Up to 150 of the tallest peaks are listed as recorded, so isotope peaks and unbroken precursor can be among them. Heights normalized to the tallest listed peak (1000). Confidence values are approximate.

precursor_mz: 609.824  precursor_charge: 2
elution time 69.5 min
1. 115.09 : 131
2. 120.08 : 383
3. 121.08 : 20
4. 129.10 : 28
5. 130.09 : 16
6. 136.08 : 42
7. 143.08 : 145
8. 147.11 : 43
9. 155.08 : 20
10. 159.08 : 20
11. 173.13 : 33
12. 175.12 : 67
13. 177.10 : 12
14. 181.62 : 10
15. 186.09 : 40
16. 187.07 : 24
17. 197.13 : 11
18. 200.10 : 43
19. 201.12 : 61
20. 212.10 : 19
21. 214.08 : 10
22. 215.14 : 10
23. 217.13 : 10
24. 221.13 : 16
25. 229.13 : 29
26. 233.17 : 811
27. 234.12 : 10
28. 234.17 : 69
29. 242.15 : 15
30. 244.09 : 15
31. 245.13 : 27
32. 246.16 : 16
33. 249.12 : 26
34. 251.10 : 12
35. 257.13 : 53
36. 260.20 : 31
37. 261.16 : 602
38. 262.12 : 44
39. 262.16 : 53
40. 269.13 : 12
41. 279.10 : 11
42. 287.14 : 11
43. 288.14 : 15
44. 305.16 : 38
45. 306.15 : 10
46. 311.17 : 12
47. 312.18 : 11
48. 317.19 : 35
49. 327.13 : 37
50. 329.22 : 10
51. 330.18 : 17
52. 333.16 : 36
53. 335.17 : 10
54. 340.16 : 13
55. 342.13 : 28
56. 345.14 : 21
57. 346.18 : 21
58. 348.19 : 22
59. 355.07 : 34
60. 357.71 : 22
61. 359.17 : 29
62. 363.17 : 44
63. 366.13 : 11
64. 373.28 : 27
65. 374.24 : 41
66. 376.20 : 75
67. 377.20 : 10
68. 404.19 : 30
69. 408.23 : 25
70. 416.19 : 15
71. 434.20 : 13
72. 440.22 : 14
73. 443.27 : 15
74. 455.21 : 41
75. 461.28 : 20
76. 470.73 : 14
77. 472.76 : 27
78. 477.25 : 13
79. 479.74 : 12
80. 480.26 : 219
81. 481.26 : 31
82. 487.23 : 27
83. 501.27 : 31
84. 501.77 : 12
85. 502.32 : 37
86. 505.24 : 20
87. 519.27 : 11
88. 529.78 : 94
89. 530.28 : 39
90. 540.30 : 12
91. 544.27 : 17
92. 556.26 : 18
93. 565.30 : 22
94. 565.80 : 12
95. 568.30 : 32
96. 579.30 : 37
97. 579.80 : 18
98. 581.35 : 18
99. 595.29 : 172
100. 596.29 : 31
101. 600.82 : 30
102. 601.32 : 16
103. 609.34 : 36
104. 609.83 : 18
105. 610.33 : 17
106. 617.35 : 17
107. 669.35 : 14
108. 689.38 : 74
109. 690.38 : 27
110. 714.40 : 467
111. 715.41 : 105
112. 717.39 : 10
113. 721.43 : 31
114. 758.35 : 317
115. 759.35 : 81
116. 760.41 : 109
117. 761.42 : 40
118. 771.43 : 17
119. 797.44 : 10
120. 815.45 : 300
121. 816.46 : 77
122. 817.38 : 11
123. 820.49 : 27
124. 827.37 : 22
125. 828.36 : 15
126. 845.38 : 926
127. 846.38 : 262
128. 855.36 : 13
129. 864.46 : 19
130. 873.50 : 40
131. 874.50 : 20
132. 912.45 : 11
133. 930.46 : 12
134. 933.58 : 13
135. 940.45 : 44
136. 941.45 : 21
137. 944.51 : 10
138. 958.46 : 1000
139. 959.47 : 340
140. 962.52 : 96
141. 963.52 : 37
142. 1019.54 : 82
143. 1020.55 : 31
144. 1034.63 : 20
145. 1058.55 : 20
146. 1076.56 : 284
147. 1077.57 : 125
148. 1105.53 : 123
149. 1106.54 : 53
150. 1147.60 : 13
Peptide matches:
1. AAGGFTPDELLK | very strong, 99%
Mods: none | Calculated mass: 1217.6292 Da
Assignments: 115.09: a2; 120.08: immonium F; 121.08: immonium F M+1; 129.10: y1-H2O; 130.09: y1-NH3; 143.08: b2; 147.11: y1; 186.09: int. AGG; 200.10: b3; 229.13: a4; 257.13: b4; 260.20: y2; 262.12: int. GGF; 288.14: int. GFT-H2O; 306.15: int. GFT; 333.16: int. AGGF; 342.13: int. PDE; 346.18: int. FTP; 357.71: y6++; 363.17: int. GGFT; 373.28: y3; 376.20: a5; 377.20: a5 M+1; 404.19: b5; 408.23: y7++; 455.21: int. PDEL; 472.76: y8-H2O++; 477.25: a6; 487.23: b6-H2O; 501.27: y9-H2O++; 501.77: y9-H2O++ M+1; 502.32: y4; 505.24: b6; 529.78: y10-H2O++; 530.28: y10-H2O++ M+1; 565.30: y11-H2O++; 565.80: y11-H2O++ M+1; 568.30: int. PDELL; 600.82: parent-H2O++; 601.32: parent-H2O++ M+1; 617.35: y5; 714.40: y6; 715.41: y6 M+1; 797.44: y7-H2O; 815.45: y7; 816.46: y7 M+1; 828.36: b9-H2O; 944.51: y8-H2O; 962.52: y8; 963.52: y8 M+1; 1019.54: y9; 1020.55: y9 M+1; 1058.55: y10-H2O; 1076.56: y10; 1077.57: y10 M+1; 1147.60: y11
Probable co-eluting peptide: LFLSYDYAAR [z=2] - 175.12: y1; 246.16: y2; 261.16: b2; 317.19: y3; 374.24: b3; 461.28: b4; 480.26: y4; 595.29: y5; 758.35: y6; 845.38: y7; 958.46: y8; 1105.53: y9

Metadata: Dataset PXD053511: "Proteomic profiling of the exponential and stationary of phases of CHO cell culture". This sample is of Cricetulus griseus origin. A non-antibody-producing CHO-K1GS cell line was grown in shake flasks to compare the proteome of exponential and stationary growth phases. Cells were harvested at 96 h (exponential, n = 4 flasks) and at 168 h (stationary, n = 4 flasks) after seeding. Experimental condition: strain: CHO-K1GS (non-antibody producing); material: cell pellet; medium: CD FortiCHO with 4 mM L-glutamine; treatment: cycloheximide before harvest; dose: 100 µg/ml for 5 min; time: 96 h (exponential phase). Protease for the digest: trypsin. The instrument in this experiment was Orbitrap Eclipse; ions were fragmented by HCD.